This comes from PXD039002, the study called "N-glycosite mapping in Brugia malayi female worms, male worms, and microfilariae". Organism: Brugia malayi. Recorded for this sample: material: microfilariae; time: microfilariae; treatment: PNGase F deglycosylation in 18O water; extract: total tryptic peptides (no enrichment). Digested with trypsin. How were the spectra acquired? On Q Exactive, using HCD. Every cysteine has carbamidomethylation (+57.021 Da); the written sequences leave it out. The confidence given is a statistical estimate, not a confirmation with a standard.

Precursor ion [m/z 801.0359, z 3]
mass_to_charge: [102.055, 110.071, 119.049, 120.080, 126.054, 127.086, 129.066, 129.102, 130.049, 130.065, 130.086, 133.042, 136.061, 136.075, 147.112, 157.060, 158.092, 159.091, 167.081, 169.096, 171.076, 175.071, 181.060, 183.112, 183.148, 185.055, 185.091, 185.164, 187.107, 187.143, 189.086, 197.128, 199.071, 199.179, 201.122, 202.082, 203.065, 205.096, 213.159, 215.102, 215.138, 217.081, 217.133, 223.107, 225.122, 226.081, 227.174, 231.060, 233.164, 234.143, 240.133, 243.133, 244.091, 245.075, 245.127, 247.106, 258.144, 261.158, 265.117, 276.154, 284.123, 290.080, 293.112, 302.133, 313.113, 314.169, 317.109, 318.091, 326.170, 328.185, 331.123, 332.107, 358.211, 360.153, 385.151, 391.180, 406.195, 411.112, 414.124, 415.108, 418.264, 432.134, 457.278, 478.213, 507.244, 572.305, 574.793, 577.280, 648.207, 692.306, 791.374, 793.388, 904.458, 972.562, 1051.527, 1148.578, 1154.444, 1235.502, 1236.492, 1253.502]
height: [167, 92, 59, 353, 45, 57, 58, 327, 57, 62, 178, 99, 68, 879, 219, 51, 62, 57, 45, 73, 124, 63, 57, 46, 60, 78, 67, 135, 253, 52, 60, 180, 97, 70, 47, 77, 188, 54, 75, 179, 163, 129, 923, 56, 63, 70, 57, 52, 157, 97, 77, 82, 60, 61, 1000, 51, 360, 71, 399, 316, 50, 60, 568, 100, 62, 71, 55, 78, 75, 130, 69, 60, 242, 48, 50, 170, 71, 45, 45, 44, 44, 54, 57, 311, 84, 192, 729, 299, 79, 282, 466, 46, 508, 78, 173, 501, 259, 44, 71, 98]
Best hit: YELTSENSDDVPFIVDVSDEK
Estimated confidence: very strong, 99%
Not ruled out: none close
Modified residues: none; Elemental formula: C104H157N23O42; Matched intensity: 86%; Bonds covered: 14 of 20; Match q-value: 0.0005; Neutral mass: 2400.086 Da
Assigned peaks: {"147.112": "y1", "276.154": "y2", "391.180": "y3", "478.213": "y4", "577.280": "y5", "692.306": "y6", "791.374": "y7", "904.458": "y8", "1051.527": "y9", "1148.578": "y10", "574.793": "y10^2", "293.112": "b2", "406.195": "b3", "507.244": "b4", "1154.444": "b10", "1253.502": "b11", "129.102": "y1-H2O", "130.086": "y1-NH3", "258.144": "y2-H2O", "1235.502": "b11-H2O", "1236.492": "b11-NH3", "265.117": "a2", "169.096": "internal-VS-H2O", "171.076": "internal-TS-H2O", "175.071": "internal-SD-CO", "185.055": "internal-SD-H2O", "185.164": "internal-IV-CO", "187.107": "internal-VS", "187.143": "internal-LT-CO", "189.086": "internal-TS", "197.128": "internal-VP", "199.071": "internal-SE-H2O", "202.082": "internal-NS", "203.065": "internal-SD", "213.159": "internal-IV", "215.102": "internal-DV", "215.138": "internal-LT", "217.081": "internal-SE", "217.133": "internal-PF-CO", "225.122": "internal-EL-H2O", "226.081": "internal-EN-H2O", "231.060": "internal-DD", "233.164": "internal-FI-CO", "243.133": "internal-EL", "244.091": "internal-EN", "245.075": "internal-DE", "245.127": "internal-PF", "261.158": "internal-FI", "284.123": "internal-DVS-H2O", "302.133": "internal-DVS", "313.113": "internal-SEN-H2O", "314.169": "internal-VDV", "317.109": "internal-NSD", "318.091": "internal-SDD", "328.185": "internal-IVD", "331.123": "internal-SEN", "332.107": "internal-SDE", "358.211": "internal-PFI", "432.134": "internal-NSDD", "457.278": "internal-VPFI", "572.305": "internal-PFIVD", "102.055": "immonium E", "120.080": "immonium F", "136.075": "immonium Y"}